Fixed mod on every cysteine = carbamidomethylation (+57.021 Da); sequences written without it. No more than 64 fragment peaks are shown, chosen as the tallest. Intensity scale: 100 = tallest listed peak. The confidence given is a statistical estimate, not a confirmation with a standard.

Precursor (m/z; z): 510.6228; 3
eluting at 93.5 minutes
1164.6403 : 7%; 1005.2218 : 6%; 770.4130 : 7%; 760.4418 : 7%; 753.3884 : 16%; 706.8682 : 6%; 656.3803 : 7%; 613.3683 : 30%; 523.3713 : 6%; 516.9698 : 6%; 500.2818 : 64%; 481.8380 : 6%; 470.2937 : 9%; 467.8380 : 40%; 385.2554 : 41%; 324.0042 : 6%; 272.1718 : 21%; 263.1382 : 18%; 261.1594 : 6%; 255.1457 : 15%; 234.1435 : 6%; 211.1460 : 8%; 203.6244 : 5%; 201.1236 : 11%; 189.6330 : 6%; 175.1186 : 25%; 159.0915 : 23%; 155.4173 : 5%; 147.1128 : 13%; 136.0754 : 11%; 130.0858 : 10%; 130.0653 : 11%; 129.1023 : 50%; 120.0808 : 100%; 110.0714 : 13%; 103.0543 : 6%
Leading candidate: KLDLWNFLDIPR
Certainty: secure, 99%
Share of listed intensity explained: 60%
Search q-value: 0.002
Protein match: Rho guanine nucleotide exchange factor 3 (ARHGEF3, Q9NR81)
Residues: 249-260
Protein's organism: Homo sapiens
Measured neutral mass: 1528.847 Da
Stretches of unproven order: K1-L4
Peak assignments: Imm-F at 120.0808 | Imm-W at 159.0915 | y1 at 175.1186 | int. IP at 211.1460 | y2-NH3 at 255.1457 | int. FL at 261.1594 | y2 at 272.1718 | y3 at 385.2554 | b4 at 470.2937 | y4 at 500.2818 | y5 at 613.3683 | b5 at 656.3803 | b6-NH3 at 753.3884 | y6 at 760.4418 | b6 at 770.4130

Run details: Organism: Homo sapiens. Sample details: strain: VCaP; material: prostate cancer cell line. Cleaved with trypsin. Instrument: Q Exactive Plus (fragmentation by HCD).